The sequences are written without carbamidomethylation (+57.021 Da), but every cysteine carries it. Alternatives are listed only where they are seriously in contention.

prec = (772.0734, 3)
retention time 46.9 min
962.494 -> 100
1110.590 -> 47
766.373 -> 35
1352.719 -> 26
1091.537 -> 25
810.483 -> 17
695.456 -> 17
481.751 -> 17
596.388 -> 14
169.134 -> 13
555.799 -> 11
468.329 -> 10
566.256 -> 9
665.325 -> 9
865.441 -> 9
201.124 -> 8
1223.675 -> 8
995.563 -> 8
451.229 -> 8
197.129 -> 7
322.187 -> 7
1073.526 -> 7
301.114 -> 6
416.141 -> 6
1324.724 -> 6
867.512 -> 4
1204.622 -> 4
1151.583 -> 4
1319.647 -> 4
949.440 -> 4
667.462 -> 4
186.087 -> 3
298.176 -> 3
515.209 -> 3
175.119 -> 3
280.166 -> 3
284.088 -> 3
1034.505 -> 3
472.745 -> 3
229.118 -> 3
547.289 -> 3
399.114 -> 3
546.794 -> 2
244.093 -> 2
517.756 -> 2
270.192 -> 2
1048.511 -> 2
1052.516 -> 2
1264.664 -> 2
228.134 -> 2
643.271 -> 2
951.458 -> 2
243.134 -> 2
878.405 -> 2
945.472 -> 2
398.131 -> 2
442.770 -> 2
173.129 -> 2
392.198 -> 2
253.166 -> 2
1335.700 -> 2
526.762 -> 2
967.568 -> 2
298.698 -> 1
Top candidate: LRVVQVDGQDIEPVTVDEFR
Match confidence: firm, 99%
Precursor mass error: +0.8 ppm | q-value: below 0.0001 | Source protein: Copper resistance protein A, multi-copper oxidase (copA, Q0JZ57) | Measured neutral mass: 2313.198 Da
Matched peaks:
962.494 -> 100 <y8>
1110.590 -> 47 <b10>
766.373 -> 35 <y6>
1352.719 -> 26 <b12>
1091.537 -> 25 <y9>
810.483 -> 17 <b7>
695.456 -> 17 <b6>
481.751 -> 17 <y8^2+>
596.388 -> 14 <b5>
169.134 -> 13 <int PV-CO>
555.799 -> 11 <b10^2+>
468.329 -> 10 <b4>
566.256 -> 9 <y4>
665.325 -> 9 <y5>
865.441 -> 9 <y7>
201.124 -> 8 <int VT>
1223.675 -> 8 <b11>
995.563 -> 8 <b9>
451.229 -> 8 <y3>
197.129 -> 7 <int PV>
322.187 -> 7 <y2>
1073.526 -> 7 <y9-H2O>
301.114 -> 6 <int DGQ>
416.141 -> 6 <int DGQD>
1324.724 -> 6 <a12>
867.512 -> 4 <b8>
1204.622 -> 4 <y10>
1151.583 -> 4 <unassigned>
1319.647 -> 4 <y11>
949.440 -> 4 <unassigned>
667.462 -> 4 <a6>
186.087 -> 3 <int GQ>
298.176 -> 3 <int PVT>
515.209 -> 3 <unassigned>
175.119 -> 3 <y1>
280.166 -> 3 <int PVT-H2O>
284.088 -> 3 <unassigned>
1034.505 -> 3 <unassigned>
472.745 -> 3 <y8-H2O^2+>
229.118 -> 3 <int DI>
547.289 -> 3 <b10-NH3^2+>
399.114 -> 3 <unassigned>
546.794 -> 2 <b10-H2O^2+>
244.093 -> 2 <int QD>
517.756 -> 2 <unassigned>
270.192 -> 2 <b2>
1048.511 -> 2 <unassigned>
1052.516 -> 2 <unassigned>
1264.664 -> 2 <unassigned>
228.134 -> 2 <int VQ>
643.271 -> 2 <unassigned>
951.458 -> 2 <unassigned>
243.134 -> 2 <int IE>
878.405 -> 2 <unassigned>
945.472 -> 2 <y8-NH3>
398.131 -> 2 <unassigned>
442.770 -> 2 <unassigned>
173.129 -> 2 <int VT-CO>
392.198 -> 2 <unassigned>
253.166 -> 2 <b2-NH3>
1335.700 -> 2 <b12-NH3>
526.762 -> 2 <unassigned>
967.568 -> 2 <a9>
298.698 -> 1 <b5^2+>

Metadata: Biological source: Cupriavidus necator H16. Experimental condition: strain: H16 (DSM 428); genome: GCA_000009285.2; material: whole cells; setting: chemostat steady state; medium: minimal medium, ammonium limitation (fructose carbon source); dilution rate: 0.20 per hour. The proteins underwent trypsin digestion. Precursors were fragmented using HCD; instrument: Q Exactive HF.